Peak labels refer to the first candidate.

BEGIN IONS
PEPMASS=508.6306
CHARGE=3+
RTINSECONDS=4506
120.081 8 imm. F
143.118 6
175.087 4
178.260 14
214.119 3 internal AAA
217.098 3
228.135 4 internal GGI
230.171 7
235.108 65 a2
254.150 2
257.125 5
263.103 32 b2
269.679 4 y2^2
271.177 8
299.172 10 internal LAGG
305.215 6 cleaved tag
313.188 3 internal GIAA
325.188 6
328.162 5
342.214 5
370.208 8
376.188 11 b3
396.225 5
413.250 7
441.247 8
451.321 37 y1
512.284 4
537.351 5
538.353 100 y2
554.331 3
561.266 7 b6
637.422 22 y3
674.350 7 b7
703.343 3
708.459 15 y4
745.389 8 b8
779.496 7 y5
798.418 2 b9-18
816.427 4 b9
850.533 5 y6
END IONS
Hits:
- DFLAGGIAAAVSK[TMTpro] 0.99
Formula: C63[13C]7H115N15[15N]2O20 | Calculated mass: 1522.8680 Da | Protein match: ADP/ATP translocase 1 (Slc25a4, P48962) | Residues: 11-23 | Taxon: Mus musculus | Stretches of unproven order: D1-F2, A4-G6

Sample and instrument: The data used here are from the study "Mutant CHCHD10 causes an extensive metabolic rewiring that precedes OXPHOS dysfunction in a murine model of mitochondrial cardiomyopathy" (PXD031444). The biological material was derived from Mus musculus. Sample conditions: material: heart. Enzyme used for proteolysis: trypsin. Data were collected with HCD fragmentation on Orbitrap Fusion Lumos.